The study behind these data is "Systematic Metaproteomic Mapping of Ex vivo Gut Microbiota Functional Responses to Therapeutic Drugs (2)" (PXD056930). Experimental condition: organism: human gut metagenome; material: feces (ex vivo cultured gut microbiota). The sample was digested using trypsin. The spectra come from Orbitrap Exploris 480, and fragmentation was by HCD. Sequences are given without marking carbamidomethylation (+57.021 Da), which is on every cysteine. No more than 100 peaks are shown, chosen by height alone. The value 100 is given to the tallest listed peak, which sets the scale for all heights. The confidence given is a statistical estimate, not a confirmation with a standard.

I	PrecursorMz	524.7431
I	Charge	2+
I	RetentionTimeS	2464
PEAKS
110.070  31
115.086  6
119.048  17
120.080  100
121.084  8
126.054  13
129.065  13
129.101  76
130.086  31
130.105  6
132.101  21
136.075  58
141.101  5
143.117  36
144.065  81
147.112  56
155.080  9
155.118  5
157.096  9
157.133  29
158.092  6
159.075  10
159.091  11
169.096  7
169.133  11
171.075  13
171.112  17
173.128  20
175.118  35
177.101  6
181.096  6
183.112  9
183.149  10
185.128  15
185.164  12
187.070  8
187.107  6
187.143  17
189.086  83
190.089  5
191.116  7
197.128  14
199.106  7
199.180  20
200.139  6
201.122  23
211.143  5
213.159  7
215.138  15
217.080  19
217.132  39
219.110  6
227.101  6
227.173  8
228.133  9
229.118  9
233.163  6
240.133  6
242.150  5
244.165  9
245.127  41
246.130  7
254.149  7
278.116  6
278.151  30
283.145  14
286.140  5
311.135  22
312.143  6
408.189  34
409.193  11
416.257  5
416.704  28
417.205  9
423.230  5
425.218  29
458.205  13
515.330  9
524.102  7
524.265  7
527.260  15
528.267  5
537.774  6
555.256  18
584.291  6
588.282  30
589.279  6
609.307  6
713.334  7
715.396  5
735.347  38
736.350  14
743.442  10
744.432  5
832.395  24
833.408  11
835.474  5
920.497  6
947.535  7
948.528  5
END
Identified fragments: {"147.112": "y1", "278.151": "y2", "425.218": "y3", "588.282": "y4", "735.347": "y5", "832.395": "y6", "416.704": "y6++", "217.080": "b2", "129.101": "y1-H2O", "130.086": "y1-NH3", "408.189": "y3-NH3", "189.086": "a2", "286.140": "a3", "458.205": "internal FYF", "555.256": "internal PFYF", "120.080": "Imm-F", "136.075": "Imm-Y", "121.084": "Imm-F isotope", "130.105": "y1-H2O isotope", "190.089": "a2 isotope", "409.193": "y3-NH3 isotope", "417.205": "y6++ isotope", "736.350": "y5 isotope"}
Sequence: DTPFYFMK
Match probability: 99%
Not ruled out: n/a
Mods: none
Monoisotopic mass: 1047.4736 Da
Mass error: -1.8 ppm
Backbone bonds with an ion: 6 of 7